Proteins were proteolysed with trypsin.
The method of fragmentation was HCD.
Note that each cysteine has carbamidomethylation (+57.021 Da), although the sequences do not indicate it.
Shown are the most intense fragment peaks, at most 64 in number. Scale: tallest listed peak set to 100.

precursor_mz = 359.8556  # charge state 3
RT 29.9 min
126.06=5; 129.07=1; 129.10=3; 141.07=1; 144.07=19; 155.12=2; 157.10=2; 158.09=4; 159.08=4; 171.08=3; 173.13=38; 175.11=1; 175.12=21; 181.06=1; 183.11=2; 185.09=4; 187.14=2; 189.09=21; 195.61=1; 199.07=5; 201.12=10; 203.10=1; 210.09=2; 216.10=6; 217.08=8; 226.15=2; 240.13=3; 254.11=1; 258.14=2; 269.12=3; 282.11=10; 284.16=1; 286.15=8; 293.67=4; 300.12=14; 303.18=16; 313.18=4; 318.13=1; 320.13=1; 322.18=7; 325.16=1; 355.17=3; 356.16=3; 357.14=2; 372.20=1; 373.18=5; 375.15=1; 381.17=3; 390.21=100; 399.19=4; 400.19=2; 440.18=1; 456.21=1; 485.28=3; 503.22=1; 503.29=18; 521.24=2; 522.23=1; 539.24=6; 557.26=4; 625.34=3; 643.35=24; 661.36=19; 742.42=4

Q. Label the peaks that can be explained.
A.
175.12: y1 +R
303.18: y2 +Q
390.21: y3 +S
195.61: y3++
503.29: y4 +L
661.36: y6 +GT
217.08: b2 +DT
318.13: b3 +T
158.09: y1-NH3
286.15: y2-NH3
372.20: y3-H2O
373.18: y3-NH3
485.28: y4-H2O
293.67: y5-H2O++
643.35: y6-H2O
322.18: y6-H2O++
742.42: y7-H2O
199.07: b2-H2O
300.12: b3-H2O
399.19: b4-H2O
456.21: b5-H2O
557.26: b6-H2O
189.09: a2
129.10: internal VG-CO
141.07: internal GT-H2O
157.10: internal VG
159.08: internal GT
173.13: internal TV-CO
175.11: internal TT-CO
183.11: internal TV-H2O
185.09: internal TT-H2O
201.12: internal TV
203.10: internal TT
216.10: internal SQ
240.13: internal TVG-H2O
258.14: internal TVG

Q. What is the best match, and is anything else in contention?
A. DTTVGTLSQR - confident